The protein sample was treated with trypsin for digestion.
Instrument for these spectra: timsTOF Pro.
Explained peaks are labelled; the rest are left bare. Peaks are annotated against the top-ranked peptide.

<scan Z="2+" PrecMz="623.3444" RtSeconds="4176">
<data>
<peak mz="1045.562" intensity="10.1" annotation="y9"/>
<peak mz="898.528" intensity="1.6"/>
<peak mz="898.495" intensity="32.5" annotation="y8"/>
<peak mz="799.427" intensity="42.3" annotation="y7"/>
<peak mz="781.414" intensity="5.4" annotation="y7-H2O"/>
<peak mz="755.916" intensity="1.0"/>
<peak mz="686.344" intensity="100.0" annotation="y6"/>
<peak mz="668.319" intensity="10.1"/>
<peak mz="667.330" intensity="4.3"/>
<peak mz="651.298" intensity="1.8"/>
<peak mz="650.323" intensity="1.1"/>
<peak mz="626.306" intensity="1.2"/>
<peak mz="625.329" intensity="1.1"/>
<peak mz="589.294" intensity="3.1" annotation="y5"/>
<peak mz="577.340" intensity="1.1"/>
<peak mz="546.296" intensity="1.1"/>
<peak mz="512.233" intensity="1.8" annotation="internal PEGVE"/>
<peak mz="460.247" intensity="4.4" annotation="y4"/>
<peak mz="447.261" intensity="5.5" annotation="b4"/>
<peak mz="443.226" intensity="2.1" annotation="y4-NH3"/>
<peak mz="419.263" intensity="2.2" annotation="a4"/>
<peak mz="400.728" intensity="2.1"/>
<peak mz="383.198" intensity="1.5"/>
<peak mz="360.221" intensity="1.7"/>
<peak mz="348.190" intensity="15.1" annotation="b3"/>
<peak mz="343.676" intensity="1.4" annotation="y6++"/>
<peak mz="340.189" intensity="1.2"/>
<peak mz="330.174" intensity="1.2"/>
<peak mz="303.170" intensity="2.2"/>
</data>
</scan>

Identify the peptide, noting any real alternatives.
SLFVLPEGVER (firm, 99%)